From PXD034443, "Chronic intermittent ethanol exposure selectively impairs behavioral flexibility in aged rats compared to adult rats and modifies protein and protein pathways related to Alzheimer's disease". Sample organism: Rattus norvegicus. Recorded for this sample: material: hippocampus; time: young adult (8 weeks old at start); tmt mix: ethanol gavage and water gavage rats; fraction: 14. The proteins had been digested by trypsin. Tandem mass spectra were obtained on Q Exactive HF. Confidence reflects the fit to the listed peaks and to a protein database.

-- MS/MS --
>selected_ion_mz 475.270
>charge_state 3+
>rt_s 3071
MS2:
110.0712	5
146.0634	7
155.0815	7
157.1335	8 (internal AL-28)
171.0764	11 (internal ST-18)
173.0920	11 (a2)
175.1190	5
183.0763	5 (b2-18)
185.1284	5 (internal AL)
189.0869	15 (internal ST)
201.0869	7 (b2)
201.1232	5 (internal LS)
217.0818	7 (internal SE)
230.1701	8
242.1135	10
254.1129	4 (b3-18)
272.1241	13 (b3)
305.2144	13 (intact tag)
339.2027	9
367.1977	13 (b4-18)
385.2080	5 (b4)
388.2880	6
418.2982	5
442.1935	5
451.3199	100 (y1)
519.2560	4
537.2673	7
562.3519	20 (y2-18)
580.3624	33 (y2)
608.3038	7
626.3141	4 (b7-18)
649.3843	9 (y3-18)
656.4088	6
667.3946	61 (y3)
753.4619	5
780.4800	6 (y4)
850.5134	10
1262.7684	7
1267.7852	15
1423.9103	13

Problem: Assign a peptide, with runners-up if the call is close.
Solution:
#1 EAALSTALSEK(tmtpro) [99%]

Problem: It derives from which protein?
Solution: Prelamin-A/C (Lmna, P48679), residues 145 to 155; the same sequence is also encoded elsewhere (other genes: 1).